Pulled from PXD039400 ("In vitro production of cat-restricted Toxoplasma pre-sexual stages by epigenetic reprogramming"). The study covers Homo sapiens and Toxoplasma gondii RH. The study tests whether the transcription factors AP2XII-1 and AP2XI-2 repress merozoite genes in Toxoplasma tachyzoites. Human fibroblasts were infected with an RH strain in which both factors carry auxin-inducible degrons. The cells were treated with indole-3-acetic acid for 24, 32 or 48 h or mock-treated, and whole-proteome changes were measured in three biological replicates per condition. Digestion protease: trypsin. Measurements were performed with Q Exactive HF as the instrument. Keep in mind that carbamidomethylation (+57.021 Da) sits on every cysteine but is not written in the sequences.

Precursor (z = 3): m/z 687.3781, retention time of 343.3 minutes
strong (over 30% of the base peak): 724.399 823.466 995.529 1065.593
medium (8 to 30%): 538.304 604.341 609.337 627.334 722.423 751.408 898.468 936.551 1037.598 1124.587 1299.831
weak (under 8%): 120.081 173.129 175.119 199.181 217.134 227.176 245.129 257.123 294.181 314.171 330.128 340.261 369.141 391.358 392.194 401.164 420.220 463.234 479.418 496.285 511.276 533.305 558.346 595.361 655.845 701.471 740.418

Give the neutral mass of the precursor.
A neutral mass of 2059.112 Da follows from (m/z − 1.00728) × 3.

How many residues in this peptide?
Peptide length = 18 residues.

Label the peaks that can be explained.
175.119 (y1 +R); 420.220 (y4 +SAS); 533.305 (y5 +L); 604.341 (y6 +A); 751.408 (y7 +F); 995.529 (y9 +PF); 496.285 (b4); 595.361 (b5 +V); 724.399 (b6 +E); 823.466 (b7 +V); 936.551 (b8 +L); 1065.593 (b9 +E); 1037.598 (a9); 217.134 (internal PF-CO); 245.129 (internal PF); 392.194 (internal PFF); 463.234 (internal PFFA); 120.081 (imm F)

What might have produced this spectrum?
{"REPLVEVLEPFFALSASR": "99%"}
Probable second peptide in the scan: ILLAEEAIQQEVIAPFFK, 3+, precursor 687.05. Ions: 227.176 (b2); 294.181 (y2); 340.261 (b3); 538.304 (y4); 609.337 (y5); 722.423 (y6); 740.418 (b7)